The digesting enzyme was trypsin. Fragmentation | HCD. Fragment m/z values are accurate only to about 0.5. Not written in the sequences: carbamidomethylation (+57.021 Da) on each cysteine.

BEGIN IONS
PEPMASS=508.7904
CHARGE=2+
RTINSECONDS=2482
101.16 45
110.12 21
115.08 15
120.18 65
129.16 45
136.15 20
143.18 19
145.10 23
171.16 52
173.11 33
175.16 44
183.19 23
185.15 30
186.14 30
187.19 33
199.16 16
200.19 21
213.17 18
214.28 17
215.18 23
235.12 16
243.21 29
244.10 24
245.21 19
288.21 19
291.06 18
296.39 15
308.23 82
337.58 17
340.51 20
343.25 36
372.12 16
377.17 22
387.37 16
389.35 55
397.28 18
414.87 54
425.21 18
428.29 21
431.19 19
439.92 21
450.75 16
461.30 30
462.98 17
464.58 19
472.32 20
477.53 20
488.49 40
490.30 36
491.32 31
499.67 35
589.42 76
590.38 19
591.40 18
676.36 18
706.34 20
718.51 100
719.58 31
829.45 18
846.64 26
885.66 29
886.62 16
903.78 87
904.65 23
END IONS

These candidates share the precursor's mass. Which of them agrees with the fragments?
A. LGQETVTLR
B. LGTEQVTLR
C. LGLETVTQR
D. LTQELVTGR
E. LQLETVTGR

A - LGQETVTLR.

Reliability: 0.99
Fragment annotation:
a2 143.18
b2 171.16
y1 175.16
y2 288.21
y3 389.35
b4 428.29
y4 488.49
parent-H2O^2+ 499.67
y5 589.42
y5 iso1 590.38
y6 718.51
y6 iso1 719.58
y7 846.64
y8 903.78
y8 iso1 904.65